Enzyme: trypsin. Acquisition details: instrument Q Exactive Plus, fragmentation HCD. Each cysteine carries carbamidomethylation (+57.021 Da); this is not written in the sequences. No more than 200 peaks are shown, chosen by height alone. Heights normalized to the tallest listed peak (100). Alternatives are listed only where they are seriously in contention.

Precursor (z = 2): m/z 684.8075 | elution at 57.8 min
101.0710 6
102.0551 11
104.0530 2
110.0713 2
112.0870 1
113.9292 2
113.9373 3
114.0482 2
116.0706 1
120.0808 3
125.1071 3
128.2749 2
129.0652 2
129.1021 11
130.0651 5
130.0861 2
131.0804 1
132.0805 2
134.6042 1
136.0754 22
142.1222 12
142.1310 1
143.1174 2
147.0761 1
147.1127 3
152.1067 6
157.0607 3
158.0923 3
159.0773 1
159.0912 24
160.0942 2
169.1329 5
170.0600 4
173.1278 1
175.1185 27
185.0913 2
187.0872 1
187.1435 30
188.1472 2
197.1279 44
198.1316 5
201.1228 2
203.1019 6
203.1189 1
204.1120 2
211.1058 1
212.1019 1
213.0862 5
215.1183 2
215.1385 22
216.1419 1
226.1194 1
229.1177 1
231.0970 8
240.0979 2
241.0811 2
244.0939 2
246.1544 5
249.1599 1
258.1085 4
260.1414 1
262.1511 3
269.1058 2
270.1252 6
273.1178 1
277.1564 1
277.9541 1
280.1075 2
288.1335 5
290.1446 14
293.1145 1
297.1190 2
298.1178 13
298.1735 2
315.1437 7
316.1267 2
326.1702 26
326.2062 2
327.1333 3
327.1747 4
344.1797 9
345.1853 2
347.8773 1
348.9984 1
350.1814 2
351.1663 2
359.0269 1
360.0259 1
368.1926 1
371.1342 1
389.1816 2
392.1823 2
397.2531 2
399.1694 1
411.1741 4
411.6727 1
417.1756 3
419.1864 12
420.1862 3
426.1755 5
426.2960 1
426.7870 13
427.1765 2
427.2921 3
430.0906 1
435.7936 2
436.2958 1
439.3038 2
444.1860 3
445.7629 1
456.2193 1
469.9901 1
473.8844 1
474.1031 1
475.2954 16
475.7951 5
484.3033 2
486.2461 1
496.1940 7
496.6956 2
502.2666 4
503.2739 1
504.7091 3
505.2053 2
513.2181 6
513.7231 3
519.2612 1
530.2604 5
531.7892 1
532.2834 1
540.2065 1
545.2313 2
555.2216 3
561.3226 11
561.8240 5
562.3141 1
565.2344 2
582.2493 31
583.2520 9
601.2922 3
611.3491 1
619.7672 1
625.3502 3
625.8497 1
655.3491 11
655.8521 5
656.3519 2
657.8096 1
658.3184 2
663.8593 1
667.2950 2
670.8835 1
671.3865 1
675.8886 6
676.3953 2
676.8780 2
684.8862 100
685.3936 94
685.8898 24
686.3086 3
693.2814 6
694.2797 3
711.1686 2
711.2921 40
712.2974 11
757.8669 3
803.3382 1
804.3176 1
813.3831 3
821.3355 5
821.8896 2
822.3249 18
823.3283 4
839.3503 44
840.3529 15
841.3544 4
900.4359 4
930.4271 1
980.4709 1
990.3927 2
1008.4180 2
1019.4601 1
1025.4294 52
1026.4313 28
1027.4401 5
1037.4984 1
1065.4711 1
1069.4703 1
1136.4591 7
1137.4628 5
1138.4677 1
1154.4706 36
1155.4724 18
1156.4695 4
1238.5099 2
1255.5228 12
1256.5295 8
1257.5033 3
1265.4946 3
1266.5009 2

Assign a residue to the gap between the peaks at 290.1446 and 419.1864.
Difference 129.0418, in line with glutamate (E) (residue mass 129.0426).

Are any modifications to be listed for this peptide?
No, nothing to report.

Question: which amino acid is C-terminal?
Arginine [R].

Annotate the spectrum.
175.1185 -> y1 | 290.1446 -> y2 | 419.1864 -> y3 | 582.2493 -> y4 | 711.2921 -> y5 | 839.3503 -> y6 | 1025.4294 -> y7 | 513.2181 -> y7++ | 1154.4706 -> y8 | 1255.5228 -> y9 | 215.1385 -> b2 | 344.1797 -> b3 | 530.2604 -> b4 | 658.3184 -> b5 | 158.0923 -> y1-NH3 | 273.1178 -> y2-NH3 | 693.2814 -> y5-H2O | 821.3355 -> y6-H2O | 822.3249 -> y6-NH3 | 411.1741 -> y6-H2O++ | 504.7091 -> y7-NH3++ | 1136.4591 -> y8-H2O | 197.1279 -> b2-H2O | 326.1702 -> b3-H2O | 187.1435 -> a2 | 502.2666 -> a4 | 203.1019 -> internal-TE-CO | 213.0862 -> internal-TE-H2O | 231.0970 -> internal-TE | 240.0979 -> internal-QE-H2O | 258.1085 -> internal-QE | 288.1335 -> internal-EW-CO | 293.1145 -> internal-EY | 298.1178 -> internal-EW-H2O | 315.1437 -> internal-WQ | 316.1267 -> internal-EW | 417.1756 -> internal-TEW | 426.1755 -> internal-EWQ-H2O | 444.1860 -> internal-EWQ | 545.2313 -> internal-TEWQ | 101.0710 -> imm. Q | 102.0551 -> imm. E | 112.0870 -> imm. R-NH3 | 136.0754 -> imm. Y | 159.0912 -> imm. W | 160.0942 -> imm. W isotope | 188.1472 -> a2 isotope | 198.1316 -> b2-H2O isotope | 216.1419 -> b2 isotope | 327.1747 -> b3-H2O isotope | 345.1853 -> b3 isotope | 411.6727 -> y6-H2O++ isotope | 420.1862 -> y3 isotope | 427.1765 -> internal-EWQ-H2O isotope | 503.2739 -> a4 isotope | 513.7231 -> y7++ isotope | 583.2520 -> y4 isotope | 694.2797 -> y5-H2O isotope | 712.2974 -> y5 isotope | 823.3283 -> y6-NH3 isotope | 840.3529 -> y6 isotope | 841.3544 -> y6 2nd isotope | 1026.4313 -> y7 isotope | 1027.4401 -> y7 2nd isotope | 1137.4628 -> y8-H2O isotope | 1138.4677 -> y8-H2O 2nd isotope | 1155.4724 -> y8 isotope | 1156.4695 -> y8 2nd isotope | 1256.5295 -> y9 isotope

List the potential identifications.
{"LTEWQEYEDR": "99%"}

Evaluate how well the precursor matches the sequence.
m/z (calc) = 684.8070; error = +0.8 ppm.